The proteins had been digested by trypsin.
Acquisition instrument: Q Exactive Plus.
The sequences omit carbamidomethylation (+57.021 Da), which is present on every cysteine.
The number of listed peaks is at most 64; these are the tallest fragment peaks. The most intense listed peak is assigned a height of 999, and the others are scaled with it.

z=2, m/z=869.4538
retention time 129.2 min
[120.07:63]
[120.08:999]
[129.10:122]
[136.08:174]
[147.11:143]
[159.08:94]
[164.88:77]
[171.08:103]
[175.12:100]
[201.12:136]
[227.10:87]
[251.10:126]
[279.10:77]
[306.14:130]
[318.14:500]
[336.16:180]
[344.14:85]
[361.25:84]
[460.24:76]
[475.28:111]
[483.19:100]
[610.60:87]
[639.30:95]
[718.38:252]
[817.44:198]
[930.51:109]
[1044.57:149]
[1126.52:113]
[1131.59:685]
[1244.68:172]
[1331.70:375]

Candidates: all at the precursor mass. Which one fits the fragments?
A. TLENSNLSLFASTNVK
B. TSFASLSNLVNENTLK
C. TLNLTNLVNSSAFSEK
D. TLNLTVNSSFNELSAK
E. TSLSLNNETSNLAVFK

TSFASLSNLVNENTLK (B). For the b and y ions, the match counts are 1 for A, 11 for B, 1 for C, 1 for D and 1 for E.

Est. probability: 99%
Peak labels: {"F immonium": 120.08, "y10": 1131.59, "b3-H2O": 318.14, "y12": 1331.70, "y6": 718.38, "y7": 817.44, "b3": 336.16, "y11": 1244.68, "y9": 1044.57, "y1": 147.11, "int SL": 201.12, "int SFA": 306.14, "y1-H2O": 129.10, "y4": 475.28, "y8": 930.51, "b2-H2O": 171.08, "int AS": 159.08, "y3": 361.25}